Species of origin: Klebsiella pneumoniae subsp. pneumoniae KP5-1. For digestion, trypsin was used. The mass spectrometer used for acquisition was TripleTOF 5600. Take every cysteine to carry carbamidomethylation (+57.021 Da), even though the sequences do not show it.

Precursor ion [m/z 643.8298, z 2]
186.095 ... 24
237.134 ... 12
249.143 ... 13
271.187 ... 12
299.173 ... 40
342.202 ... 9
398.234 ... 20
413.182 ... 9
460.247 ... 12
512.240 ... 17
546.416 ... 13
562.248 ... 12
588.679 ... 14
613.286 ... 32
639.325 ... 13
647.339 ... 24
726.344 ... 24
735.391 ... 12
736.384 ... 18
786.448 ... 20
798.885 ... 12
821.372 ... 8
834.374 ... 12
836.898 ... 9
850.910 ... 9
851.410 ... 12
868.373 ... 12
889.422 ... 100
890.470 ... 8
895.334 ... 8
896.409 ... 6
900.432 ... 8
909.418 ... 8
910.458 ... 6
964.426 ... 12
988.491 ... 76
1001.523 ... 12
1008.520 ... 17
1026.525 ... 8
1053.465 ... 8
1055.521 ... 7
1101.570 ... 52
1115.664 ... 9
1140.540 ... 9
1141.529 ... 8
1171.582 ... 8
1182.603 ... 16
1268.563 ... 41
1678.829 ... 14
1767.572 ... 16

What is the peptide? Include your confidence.
NALVYLTYSDK 99%

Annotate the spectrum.
889.422 y7; 988.491 y8; 1101.570 y9; 299.173 b3; 613.286 y5; 726.344 y6; 398.234 b4; 512.240 y4; 1008.520 b9-NH3; 1140.540 b10; 1141.529 b10 iso1

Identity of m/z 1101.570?
The identity of the m/z 1101.570 peak is y9: the last 9 residues (LVYLTYSDK), charge 1+.

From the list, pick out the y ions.
y4, y5, y6, y7, y8 and y9.

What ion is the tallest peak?
For m/z 889.422, the assignment is y7: the last 7 residues (YLTYSDK), charge 1+.

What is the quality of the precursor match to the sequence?
The deviation from the calculated m/z of 643.8350 is -8.1 ppm.